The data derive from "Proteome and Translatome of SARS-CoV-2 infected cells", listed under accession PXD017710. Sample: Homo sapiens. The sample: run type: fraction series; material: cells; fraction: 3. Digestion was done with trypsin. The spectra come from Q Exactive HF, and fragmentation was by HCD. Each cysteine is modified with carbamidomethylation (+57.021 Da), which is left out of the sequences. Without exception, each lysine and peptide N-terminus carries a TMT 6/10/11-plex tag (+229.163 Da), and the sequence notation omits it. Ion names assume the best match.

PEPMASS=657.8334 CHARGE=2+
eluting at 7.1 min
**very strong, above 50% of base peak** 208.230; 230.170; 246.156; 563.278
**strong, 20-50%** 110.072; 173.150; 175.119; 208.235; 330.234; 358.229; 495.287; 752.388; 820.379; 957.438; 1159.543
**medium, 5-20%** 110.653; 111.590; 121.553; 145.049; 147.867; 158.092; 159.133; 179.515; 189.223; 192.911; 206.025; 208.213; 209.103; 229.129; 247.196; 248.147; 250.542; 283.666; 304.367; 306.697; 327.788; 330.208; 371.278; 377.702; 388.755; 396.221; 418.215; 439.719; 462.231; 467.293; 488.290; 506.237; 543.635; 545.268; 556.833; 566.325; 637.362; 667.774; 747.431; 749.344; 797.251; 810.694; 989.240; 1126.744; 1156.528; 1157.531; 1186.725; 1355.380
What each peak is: {"175.119": "y1", "246.156": "y2", "462.231": "y4", "563.278": "y5", "749.344": "y7", "820.379": "y8", "957.438": "y9", "358.229": "b1", "495.287": "b2", "566.325": "b3", "637.362": "b4", "752.388": "b5", "158.092": "y1-NH3", "229.129": "y2-NH3", "545.268": "y5-H2O", "418.215": "b6-H2O^2+", "330.234": "a1", "467.293": "a2", "209.103": "internal HA", "110.072": "immonium H", "230.170": "cleaved tag"}
Candidate peptides:
#1 QHAADTSEAR, probability 99%
Elemental formula: C50[13C]4H88N17[15N]O20 | Intensity explained: 52% | Cleavages seen: 8 of 9 | Protein: SPATS2-like protein (SPATS2L, Q9NUQ6) | Taxon: Homo sapiens